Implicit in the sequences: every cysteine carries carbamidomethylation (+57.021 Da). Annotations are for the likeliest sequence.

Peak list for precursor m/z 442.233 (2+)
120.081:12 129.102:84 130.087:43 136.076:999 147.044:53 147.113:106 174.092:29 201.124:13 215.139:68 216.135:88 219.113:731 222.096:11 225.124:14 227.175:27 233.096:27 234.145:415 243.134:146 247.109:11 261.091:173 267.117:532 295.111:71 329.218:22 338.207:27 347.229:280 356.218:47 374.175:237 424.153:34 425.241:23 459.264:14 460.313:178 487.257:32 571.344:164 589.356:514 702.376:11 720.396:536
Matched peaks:
y1-H2O 129.102
y1-NH3 130.087
imm Y 136.076
y1 147.113
internal-LS 201.124
internal-EL-CO 215.139
y2-H2O 216.135
internal-EL-H2O 225.124
internal-LL 227.175
internal-ME-CO 233.096
y2 234.145
internal-EL 243.134
internal-ME 261.091
a2 267.117
b2 295.111
y3-H2O 329.218
internal-ELL-H2O 338.207
y3 347.229
internal-ELL 356.218
internal-MEL 374.175
b3 424.153
y4 460.313
internal-MELL 487.257
y5-H2O 571.344
y5 589.356
y6 720.396
Candidate: YMELLSK - 0.99
PTMs: none
Share of listed intensity explained: 84%
Cleavages seen: 6 of 6
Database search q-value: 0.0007
Neutral mass: 882.451 Da

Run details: Species listed for the study: Spodoptera frugiperda and Trichoplusia ni. The enzyme used for digestion was trypsin. Charge deconvolution was applied to those fragments whose charge was readable.